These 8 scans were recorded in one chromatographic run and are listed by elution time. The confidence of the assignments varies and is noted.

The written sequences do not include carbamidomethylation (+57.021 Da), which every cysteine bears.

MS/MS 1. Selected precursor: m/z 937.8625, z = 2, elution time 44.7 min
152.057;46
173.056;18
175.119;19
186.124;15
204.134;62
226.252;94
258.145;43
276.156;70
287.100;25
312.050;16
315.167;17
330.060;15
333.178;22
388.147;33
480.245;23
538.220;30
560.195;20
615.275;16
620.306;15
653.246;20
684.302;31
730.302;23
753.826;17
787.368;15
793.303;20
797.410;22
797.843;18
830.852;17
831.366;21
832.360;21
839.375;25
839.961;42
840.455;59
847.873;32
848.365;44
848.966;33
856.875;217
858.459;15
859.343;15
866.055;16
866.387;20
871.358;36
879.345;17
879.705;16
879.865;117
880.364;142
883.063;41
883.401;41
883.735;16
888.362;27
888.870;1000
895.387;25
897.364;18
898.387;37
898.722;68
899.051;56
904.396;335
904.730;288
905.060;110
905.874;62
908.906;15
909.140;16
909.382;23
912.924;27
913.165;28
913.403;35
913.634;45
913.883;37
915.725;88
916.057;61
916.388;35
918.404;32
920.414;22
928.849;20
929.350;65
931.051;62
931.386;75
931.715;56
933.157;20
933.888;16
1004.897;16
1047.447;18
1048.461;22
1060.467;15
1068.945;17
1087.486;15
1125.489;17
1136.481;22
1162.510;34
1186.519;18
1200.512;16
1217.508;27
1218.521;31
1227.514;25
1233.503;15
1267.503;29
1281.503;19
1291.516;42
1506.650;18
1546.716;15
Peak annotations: 186.124 (y2-H2O); 204.134 (y2); 315.167 (y3-H2O); 333.178 (y3); 480.245 (y4); 615.275 (b6-H3PO4); 620.306 (y6-CH4SO); 684.302 (y6); 730.302 (b7-H3PO4); 753.826 (y13^2); 831.366 (y7); 859.343 (b8-H3PO4); 888.870 (precursor-H3PO4^2); 918.404 (y8); 928.849 (precursor-H2O^2); 929.350 (precursor-NH3^2); 1047.447 (y9); 1227.514 (y11-CH4SO); 1291.516 (y11); 1506.650 (y13)
Top hit: NS[Phospho]SSKEDESFGM[Oxidation]FEGK
P(correct): 0.60
Other possibilities: NSS[Phospho]SKEDESFGM[Oxidation]FEGK (prob. 0.35)
The fragments leave the site open.

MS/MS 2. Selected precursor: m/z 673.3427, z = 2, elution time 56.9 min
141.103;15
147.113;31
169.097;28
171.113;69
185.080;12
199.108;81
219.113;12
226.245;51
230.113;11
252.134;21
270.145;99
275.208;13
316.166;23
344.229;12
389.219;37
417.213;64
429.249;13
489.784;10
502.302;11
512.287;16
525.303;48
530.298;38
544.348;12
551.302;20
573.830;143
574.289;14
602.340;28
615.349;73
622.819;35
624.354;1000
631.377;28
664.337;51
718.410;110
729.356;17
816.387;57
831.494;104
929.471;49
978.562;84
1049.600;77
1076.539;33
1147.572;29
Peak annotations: 141.103 (PA-CO internal); 147.113 (y1); 169.097 (PA internal); 171.113 (a2); 199.108 (b2); 219.113 (AF internal); 252.134 (b3-H2O); 270.145 (b3); 275.208 (y2); 316.166 (PAF internal); 344.229 (y3-H3PO4); 389.219 (a4); 417.213 (b4); 429.249 (PAFL internal); 489.784 (y9-H3PO4^2); 502.302 (a5); 512.287 (b5-H2O); 525.303 (y10-H3PO4^2); 530.298 (b5); 544.348 (y5-H3PO4); 551.302 (b11-H3PO4^2); 573.830 (y11-H3PO4^2); 574.289 (y10^2); 622.819 (y11^2); 624.354 (precursor-H3PO4^2); 631.377 (y6-H3PO4); 664.337 (precursor-H2O^2); 718.410 (y7-H3PO4); 729.356 (y6); 816.387 (y7); 831.494 (y8-H3PO4); 929.471 (y8); 978.562 (y9-H3PO4); 1049.600 (y10-H3PO4); 1076.539 (y9); 1147.572 (y10)
Top hit: TPAFLSSSLS[Phospho]KK
P(correct): 0.80
Other possibilities: TPAFLSSS[Phospho]LSKK (prob. 0.15); TPAFLSS[Phospho]SLSKK (prob. 0.05)
The fragments leave the site open.

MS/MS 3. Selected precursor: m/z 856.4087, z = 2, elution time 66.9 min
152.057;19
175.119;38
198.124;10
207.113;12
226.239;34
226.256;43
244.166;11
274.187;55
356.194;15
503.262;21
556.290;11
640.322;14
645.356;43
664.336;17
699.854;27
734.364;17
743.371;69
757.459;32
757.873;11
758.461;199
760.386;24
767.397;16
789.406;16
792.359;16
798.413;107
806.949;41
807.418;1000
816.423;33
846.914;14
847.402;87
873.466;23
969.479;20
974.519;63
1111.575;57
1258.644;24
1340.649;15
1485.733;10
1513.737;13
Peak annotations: 175.119 (y1); 198.124 (b2-H2O); 274.187 (y2); 356.194 (b4-H3PO4); 503.262 (b5-H3PO4); 556.290 (y9^2); 640.322 (b6-H3PO4); 645.356 (y5); 664.336 (y11-H3PO4^2); 699.854 (y12-H3PO4^2); 760.386 (y6); 792.359 (y13^2); 807.418 (precursor-H3PO4^2); 847.402 (precursor-H2O^2); 873.466 (y7); 969.479 (b9-H3PO4); 974.519 (y8); 1111.575 (y9); 1258.644 (y10); 1340.649 (b12-H3PO4); 1485.733 (y13-H3PO4)
Top hit: KSAS[Phospho]FHTLDELEVR
P(correct): 0.98
Elemental formula: C71H115N20O27P; Precursor mass error: +2.9 ppm; Bonds covered: 9 of 13; Order taken from the database: S2-S4, E10-E12

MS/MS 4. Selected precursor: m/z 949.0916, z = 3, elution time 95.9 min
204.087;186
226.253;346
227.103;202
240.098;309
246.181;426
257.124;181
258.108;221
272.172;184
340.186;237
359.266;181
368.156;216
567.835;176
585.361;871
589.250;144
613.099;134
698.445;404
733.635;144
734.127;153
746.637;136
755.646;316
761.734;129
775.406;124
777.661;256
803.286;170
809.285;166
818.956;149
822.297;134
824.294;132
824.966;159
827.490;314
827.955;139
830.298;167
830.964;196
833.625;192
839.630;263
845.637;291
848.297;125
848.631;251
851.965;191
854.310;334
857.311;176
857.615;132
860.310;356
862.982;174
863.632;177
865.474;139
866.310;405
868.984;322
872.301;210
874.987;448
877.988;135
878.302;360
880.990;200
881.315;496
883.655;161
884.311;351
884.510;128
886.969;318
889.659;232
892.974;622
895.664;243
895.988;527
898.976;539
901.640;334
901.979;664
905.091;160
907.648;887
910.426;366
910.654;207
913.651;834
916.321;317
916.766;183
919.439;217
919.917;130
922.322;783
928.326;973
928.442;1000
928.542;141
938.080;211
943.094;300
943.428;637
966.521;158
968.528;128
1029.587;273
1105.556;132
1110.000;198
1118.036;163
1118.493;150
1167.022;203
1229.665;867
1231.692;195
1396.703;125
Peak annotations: 240.098 (b2-NH3); 257.124 (b2); 272.172 (y2); 368.156 (b3-NH3); 943.094 (precursor-H2O^3); 943.428 (precursor-NH3^3)
Top hit: QQQENNNDLDSFFNSVSRPSS[Phospho]VPR
P(correct): 0.15
Other possibilities: QQQENNNDLDSFFNSVSRPS[Phospho]SVPR (prob. 0.10); QQQENNNDLDSFFNS[Phospho]VSRPSSVPR (prob. 0.10); QQQENNNDLDSFFNSVS[Phospho]RPSSVPR (prob. 0.10)
The fragments leave the site open.

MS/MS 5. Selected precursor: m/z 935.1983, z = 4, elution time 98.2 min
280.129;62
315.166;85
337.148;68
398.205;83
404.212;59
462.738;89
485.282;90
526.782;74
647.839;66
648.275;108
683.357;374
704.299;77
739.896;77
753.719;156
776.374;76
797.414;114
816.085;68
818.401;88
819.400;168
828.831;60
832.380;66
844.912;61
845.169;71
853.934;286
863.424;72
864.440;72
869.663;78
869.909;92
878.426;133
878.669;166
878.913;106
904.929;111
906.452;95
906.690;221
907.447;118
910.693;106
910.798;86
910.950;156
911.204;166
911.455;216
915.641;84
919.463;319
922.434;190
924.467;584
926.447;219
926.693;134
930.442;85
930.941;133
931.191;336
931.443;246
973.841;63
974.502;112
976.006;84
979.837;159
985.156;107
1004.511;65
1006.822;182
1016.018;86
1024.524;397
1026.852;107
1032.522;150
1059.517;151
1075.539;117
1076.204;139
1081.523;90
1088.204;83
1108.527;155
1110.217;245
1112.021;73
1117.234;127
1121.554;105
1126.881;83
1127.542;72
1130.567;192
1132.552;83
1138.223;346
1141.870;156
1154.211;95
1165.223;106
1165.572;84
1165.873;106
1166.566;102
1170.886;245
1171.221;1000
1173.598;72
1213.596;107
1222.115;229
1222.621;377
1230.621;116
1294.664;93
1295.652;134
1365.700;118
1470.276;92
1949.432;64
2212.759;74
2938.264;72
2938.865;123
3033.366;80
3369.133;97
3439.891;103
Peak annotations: 315.166 (b3); 398.205 (b4-H2O); 462.738 (y8^2); 485.282 (y4); 526.782 (y9^2); 647.839 (y11^2); 648.275 (b11^2); 683.357 (y12^2); 739.896 (y13^2); 753.719 (y20^3); 853.934 (y15^2); 906.690 (y32^4); 907.447 (y8-NH3); 910.693 (precursor-H3PO4^4); 910.950 (y16-NH3^2); 911.455 (y16-NH3^2 13C); 919.463 (y16^2); 924.467 (y8); 930.941 (precursor-NH3^4); 931.191 (precursor-NH3^4 13C); 931.443 (precursor-NH3^4 13C2); 976.006 (y17^2); 979.837 (y26^3); 1016.018 (y18-NH3^2); 1024.524 (y18^2); 1081.523 (b20-H3PO4^2); 1121.554 (y20-NH3^2); 1141.870 (y30^3); 1170.886 (y31^3); 1173.598 (y21^2); 1213.596 (y22-NH3^2); 1222.115 (y22^2); 1222.621 (y22^2 13C); 1294.664 (y11); 1295.652 (y23^2); 1365.700 (y12)
Top hit: NLSTM[Oxidation]S[Phospho]APLHFPSPNPLMNNIAQNKPNNNPNVR
P(correct): 0.70
Other possibilities: NLST[Phospho]M[Oxidation]SAPLHFPSPNPLMNNIAQNKPNNNPNVR (prob. 0.20); NLS[Phospho]TM[Oxidation]SAPLHFPSPNPLMNNIAQNKPNNNPNVR (prob. 0.05)
The fragments leave the site open.

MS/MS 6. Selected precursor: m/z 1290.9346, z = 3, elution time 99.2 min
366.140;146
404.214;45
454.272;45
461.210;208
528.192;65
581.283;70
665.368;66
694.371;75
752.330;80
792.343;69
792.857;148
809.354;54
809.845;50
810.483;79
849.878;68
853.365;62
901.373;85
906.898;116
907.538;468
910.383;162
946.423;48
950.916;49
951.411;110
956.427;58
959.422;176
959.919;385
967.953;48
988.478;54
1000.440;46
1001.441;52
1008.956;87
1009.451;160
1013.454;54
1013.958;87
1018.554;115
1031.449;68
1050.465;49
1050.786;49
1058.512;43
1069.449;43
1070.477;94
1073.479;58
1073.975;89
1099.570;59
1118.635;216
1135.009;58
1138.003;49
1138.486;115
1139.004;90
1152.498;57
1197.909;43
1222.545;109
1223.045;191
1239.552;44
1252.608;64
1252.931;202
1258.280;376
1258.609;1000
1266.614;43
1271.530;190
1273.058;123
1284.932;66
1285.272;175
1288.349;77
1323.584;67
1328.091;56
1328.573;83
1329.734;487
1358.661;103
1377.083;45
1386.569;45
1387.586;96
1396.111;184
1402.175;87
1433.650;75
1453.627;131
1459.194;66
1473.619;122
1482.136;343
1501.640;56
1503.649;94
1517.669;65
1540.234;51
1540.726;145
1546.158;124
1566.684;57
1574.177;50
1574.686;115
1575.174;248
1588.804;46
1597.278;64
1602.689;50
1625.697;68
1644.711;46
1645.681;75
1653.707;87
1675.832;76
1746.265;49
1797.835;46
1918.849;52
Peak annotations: 454.272 (y8^2); 581.283 (b5-H3PO4); 665.368 (y12^2); 694.371 (b6-H3PO4); 792.343 (b6); 810.483 (y7); 907.538 (y8); 967.953 (b17-H3PO4^2); 988.478 (y18^2); 1058.512 (b9-H3PO4); 1069.449 (b8); 1118.635 (y10); 1138.486 (b9-H2O); 1222.545 (b22-H3PO4^2); 1223.045 (b22-H3PO4^2 13C); 1258.280 (precursor-H3PO4^3); 1258.609 (precursor-H3PO4^3 13C); 1271.530 (b22^2); 1284.932 (precursor-H2O^3); 1285.272 (precursor-NH3^3); 1328.091 (b24-H3PO4^2); 1329.734 (y12); 1377.083 (b24^2); 1433.650 (b26-H3PO4^2); 1473.619 (b26-H2O^2); 1540.234 (y28^2); 1540.726 (y28^2 13C); 1566.684 (b13); 1588.804 (y15); 1625.697 (a14); 1653.707 (b14); 1675.832 (y16); 1797.835 (b16-H3PO4)
Top hit: S[Phospho]INFHLYNSPSPESEIHYSGSDPNPNPPPSLLQR
P(correct): 0.90
Elemental formula: C168H249N46O58P; Precursor mass error: +3.4 ppm; Bonds covered: 11 of 33; Order taken from the database: S1-L6, Y7-N8, S9-E13, E15-I16, H17-Y18, G20-D22, P23-N24, P25-N26, P28-R34

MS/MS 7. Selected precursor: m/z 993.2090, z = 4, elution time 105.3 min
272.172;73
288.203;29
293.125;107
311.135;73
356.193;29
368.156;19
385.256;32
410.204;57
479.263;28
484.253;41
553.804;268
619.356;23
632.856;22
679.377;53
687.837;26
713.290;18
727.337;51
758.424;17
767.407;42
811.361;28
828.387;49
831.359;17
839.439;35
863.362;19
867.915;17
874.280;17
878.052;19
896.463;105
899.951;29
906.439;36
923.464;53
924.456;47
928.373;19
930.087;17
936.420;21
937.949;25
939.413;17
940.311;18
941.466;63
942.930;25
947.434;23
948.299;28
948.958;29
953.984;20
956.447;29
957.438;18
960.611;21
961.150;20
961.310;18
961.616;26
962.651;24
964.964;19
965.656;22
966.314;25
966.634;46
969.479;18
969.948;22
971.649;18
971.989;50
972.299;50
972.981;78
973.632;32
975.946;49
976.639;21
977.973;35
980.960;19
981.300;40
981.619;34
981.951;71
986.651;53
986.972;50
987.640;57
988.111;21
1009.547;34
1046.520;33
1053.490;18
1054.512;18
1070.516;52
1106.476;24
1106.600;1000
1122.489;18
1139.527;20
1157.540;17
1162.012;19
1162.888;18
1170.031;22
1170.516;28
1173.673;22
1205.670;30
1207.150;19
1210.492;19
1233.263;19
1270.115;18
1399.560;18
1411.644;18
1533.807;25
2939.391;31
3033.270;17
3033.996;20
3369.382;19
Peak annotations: 272.172 (y2); 356.193 (b3); 385.256 (y3); 484.253 (b4); 553.804 (y10^2); 619.356 (y5); 727.337 (b6); 767.407 (y15^2); 811.361 (b7-NH3); 828.387 (b7); 839.439 (y7); 896.463 (y8); 923.464 (b8-H2O); 936.420 (y35^4); 941.466 (b8); 969.479 (y19-NH3^2); 1009.547 (y9); 1053.490 (b9-NH3); 1070.516 (b9); 1106.600 (y10); 1139.527 (b10-H2O); 1157.540 (b10); 1205.670 (y11); 1411.644 (b13-H3PO4); 1533.807 (y15)
Top hit: NLQQNETIESGS[Phospho]QSQGSFSGYNPGSSVPLGGYYALPR
P(correct): 0.30
Other possibilities: NLQQNETIESGSQSQGS[Phospho]FSGYNPGSSVPLGGYYALPR (prob. 0.25); NLQQNETIESGSQS[Phospho]QGSFSGYNPGSSVPLGGYYALPR (prob. 0.20); NLQQNETIESGSQSQGSFS[Phospho]GYNPGSSVPLGGYYALPR (prob. 0.10)
The fragments leave the site open.
Protein's organism: Arabidopsis thaliana

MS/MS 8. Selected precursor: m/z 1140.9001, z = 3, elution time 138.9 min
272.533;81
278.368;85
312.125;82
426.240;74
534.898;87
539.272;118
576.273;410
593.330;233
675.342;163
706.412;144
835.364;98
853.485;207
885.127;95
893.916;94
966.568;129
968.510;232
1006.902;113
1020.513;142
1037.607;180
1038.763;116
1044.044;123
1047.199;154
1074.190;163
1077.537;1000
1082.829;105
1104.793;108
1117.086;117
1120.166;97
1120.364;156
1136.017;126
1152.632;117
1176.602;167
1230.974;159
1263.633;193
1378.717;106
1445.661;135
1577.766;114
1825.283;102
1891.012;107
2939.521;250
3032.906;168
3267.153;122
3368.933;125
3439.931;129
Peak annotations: 539.272 (y10^2); 576.273 (y5); 593.330 (b6); 675.342 (y6); 706.412 (b7); 853.485 (b8); 966.568 (b9); 1020.513 (y9); 1037.607 (b10); 1077.537 (y10); 1152.632 (b11); 1176.602 (y11); 1263.633 (y12); 1378.717 (b13)
Top hit: ALPPDVLFIADPEGSLLGT[Phospho]GNSVGPTFVGNETR
P(correct): 0.60
Other possibilities: ALPPDVLFIADPEGS[Phospho]LLGTGNSVGPTFVGNETR (prob. 0.30)
The fragments leave the site open.

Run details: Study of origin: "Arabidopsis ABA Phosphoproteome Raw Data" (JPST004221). Taxonomy: Arabidopsis thaliana. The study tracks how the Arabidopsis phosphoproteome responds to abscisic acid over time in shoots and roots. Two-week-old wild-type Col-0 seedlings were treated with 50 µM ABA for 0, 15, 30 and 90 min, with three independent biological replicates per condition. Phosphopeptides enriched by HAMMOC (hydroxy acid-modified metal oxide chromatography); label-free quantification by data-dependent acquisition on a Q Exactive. Experimental condition: strain: Col-0; genotype: wild type; material: shoot; treatment: abscisic acid (ABA); dose: 50 µM; time: 90 min; extract: phosphopeptide enrichment (HAMMOC). The peptides result from digestion with trypsin. Fragmentation: HCD; instrument: Q Exactive.